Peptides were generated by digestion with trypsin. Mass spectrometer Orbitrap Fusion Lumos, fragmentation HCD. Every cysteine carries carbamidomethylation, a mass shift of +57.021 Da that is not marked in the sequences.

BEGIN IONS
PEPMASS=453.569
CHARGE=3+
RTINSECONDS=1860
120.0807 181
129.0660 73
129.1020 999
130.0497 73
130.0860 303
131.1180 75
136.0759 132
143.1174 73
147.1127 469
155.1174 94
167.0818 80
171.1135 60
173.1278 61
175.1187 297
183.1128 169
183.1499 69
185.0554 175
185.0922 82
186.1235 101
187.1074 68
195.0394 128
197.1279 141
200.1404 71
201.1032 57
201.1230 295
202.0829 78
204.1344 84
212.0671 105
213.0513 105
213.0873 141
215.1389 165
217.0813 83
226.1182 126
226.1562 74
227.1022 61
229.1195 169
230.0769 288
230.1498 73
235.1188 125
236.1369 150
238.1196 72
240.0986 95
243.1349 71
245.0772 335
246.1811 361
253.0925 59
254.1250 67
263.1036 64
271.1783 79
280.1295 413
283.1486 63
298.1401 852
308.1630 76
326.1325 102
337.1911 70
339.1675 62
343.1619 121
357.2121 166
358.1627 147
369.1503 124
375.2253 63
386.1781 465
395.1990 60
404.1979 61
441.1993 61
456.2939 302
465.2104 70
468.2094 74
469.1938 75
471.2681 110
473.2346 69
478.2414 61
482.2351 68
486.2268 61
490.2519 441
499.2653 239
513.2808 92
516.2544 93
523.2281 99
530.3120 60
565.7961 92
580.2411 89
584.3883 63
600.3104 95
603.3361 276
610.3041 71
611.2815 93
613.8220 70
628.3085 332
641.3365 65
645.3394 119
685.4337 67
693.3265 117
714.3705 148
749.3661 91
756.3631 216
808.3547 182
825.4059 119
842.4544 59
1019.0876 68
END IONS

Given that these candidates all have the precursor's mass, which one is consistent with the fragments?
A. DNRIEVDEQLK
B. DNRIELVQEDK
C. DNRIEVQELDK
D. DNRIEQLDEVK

DNRIEQLDEVK, labeled D.

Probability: 0.99
Peak labels:
y1-H2O: 129.10
y1-NH3: 130.09
y1: 147.11
a2: 202.08
b2-H2O: 212.07
b2-NH3: 213.05
b2: 230.08
y2: 246.18
y3-H2O: 357.21
LDE internal: 358.16
b3-NH3: 369.15
y3: 375.23
b3: 386.18
a4: 471.27
b4-NH3: 482.24
y4: 490.25
b4: 499.27
NRIE internal: 513.28
a5: 600.31
y5: 603.34
b5-NH3: 611.28
y10-NH3++: 613.82
b5: 628.31
y6-NH3: 714.37
b6: 756.36